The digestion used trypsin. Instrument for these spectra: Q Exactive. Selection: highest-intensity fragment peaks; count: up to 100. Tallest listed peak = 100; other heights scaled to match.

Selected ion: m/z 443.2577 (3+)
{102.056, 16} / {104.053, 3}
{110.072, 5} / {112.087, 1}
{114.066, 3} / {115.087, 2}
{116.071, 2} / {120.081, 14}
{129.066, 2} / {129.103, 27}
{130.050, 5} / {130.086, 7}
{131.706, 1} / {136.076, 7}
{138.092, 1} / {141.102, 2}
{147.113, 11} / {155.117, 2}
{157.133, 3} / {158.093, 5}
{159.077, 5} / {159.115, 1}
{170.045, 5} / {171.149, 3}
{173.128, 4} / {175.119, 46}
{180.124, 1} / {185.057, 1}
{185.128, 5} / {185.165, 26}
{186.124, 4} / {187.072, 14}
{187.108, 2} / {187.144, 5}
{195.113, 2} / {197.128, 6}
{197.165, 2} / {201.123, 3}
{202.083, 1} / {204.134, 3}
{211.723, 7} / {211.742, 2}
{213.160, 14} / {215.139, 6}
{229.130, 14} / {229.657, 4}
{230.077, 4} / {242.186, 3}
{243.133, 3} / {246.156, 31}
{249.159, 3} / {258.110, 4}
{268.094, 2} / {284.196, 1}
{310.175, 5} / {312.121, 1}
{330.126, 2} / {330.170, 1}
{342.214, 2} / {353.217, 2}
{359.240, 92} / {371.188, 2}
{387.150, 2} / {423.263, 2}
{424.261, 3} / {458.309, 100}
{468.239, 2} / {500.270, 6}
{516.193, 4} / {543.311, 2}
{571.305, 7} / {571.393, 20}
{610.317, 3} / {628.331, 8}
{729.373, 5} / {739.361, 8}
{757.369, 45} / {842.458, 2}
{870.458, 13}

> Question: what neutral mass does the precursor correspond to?
The value is 1326.751 Da, the product of (m/z − 1.00728) and 3.

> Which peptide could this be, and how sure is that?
{"KLEEAGEIVIAR": "very strong, 99%"}

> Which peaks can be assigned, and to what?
{"102.06": "imm(E)", "112.09": "imm(R-NH3)", "129.07": "int AG", "157.13": "int IA-CO", "158.09": "y1-NH3", "159.08": "int GE-CO", "175.12": "y1", "180.12": "y3^2", "185.13": "int IA", "185.17": "int IV-CO", "187.07": "int GE", "213.16": "int IV", "215.14": "int LE-CO", "229.13": "y2-NH3", "229.66": "y4^2", "242.19": "b2", "243.13": "int LE", "246.16": "y2", "258.11": "int EAG", "284.20": "int VIA", "342.21": "y3-NH3", "353.22": "b3-H2O", "359.24": "y3", "387.15": "int EEAG", "458.31": "y4", "500.27": "b4", "543.31": "a5", "571.31": "b5", "571.39": "y5", "610.32": "b6-H2O", "628.33": "b6", "729.37": "a7", "739.36": "b7-H2O", "757.37": "b7", "842.46": "a8", "870.46": "b8"}